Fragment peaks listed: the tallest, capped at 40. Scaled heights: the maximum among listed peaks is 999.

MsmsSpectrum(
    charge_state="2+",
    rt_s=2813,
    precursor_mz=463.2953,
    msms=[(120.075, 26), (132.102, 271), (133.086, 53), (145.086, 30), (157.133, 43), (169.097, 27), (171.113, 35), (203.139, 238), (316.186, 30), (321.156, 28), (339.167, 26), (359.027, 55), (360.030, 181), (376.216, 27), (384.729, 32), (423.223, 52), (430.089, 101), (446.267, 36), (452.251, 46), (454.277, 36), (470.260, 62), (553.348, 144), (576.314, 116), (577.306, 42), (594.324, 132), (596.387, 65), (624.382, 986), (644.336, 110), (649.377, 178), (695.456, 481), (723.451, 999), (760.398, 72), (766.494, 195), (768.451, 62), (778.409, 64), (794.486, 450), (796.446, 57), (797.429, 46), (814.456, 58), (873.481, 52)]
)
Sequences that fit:
1. RPSLVAVAL - firm
Modifications: none; Monoisotopic mass: 924.5757 Da; Precursor mass error: +0.4 ppm; Intensity explained: 68%; Cleavages seen: 5 of 8; Precursor neutral mass: 924.576 Da; Stretches of unproven order: R1-L4
Ion assignments: y1 132.102 | VA internal 171.113 | y2 203.139 | b4 454.277 | b5 553.348 | a6 596.387 | b6 624.382 | a7 695.456 | b7 723.451 | a8 766.494 | b8 794.486

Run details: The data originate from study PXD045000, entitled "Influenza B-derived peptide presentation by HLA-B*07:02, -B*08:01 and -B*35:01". This one is from Homo sapiens. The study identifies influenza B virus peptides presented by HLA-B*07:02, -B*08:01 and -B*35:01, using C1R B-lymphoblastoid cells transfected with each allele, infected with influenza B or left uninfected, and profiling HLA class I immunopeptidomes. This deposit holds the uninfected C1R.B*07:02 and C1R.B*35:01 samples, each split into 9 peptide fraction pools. Conditions of this sample: strain: C1R.B*07:02; material: B-lymphoblastoid cells; genotype: transfected with HLA-B*07:02; treatment: uninfected; extract: HLA class I peptides immunopurified with W6/32 antibody; fraction: pool 3. Proteolytic digestion was not part of the sample preparation. The mass spectrometer was Q Exactive.